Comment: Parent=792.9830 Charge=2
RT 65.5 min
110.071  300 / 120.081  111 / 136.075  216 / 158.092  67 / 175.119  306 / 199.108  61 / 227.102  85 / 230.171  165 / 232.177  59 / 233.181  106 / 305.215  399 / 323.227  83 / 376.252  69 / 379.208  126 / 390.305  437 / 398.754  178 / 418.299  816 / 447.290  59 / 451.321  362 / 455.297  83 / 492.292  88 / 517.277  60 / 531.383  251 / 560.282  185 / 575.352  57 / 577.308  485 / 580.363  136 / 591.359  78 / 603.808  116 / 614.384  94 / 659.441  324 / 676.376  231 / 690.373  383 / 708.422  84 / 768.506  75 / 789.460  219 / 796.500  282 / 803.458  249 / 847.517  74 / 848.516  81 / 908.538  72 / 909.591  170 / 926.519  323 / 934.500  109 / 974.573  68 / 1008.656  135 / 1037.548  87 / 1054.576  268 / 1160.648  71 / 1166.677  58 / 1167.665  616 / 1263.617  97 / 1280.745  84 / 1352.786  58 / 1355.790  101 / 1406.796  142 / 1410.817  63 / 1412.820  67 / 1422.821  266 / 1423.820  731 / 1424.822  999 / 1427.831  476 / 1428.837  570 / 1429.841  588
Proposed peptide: (+304.21)-IIQHLVPASFR, very high
Mods: a TMTpro tag on the N-terminus
Formula: C68[13C]7H122N18[15N]2O17
Monoisotopic mass: 1583.9472 Da
Intensity explained: 47%
Bond coverage: 7 of 10
Protein's organism: Homo sapiens
Neutral mass: 1583.951 Da
Order not shown by the fragments: P7-F10
Fragment assignments: 110.071 Imm-H | 120.081 Imm-F | 158.092 y1-NH3 | 175.119 y1 | 305.215 cleaved tag | 379.208 int(IQH) | 390.305 a1 | 418.299 b1 | 455.297 b5++ | 492.292 int(IQHL) | 531.383 b2 | 560.282 y5-NH3 | 577.308 y5 | 580.363 b8-NH3++ | 659.441 b3 | 676.376 y6 | 768.506 a4 | 789.460 y7 | 796.500 b4 | 909.591 b5 | 926.519 y8 | 1008.656 b6 | 1037.548 y9-NH3 | 1054.576 y9 | 1167.665 y10

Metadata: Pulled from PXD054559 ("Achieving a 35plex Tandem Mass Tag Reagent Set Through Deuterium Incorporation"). The origin of the sample is Homo sapiens. Sample details: material: cells. Proteolysis: trypsin. Which fragmentation method? HCD.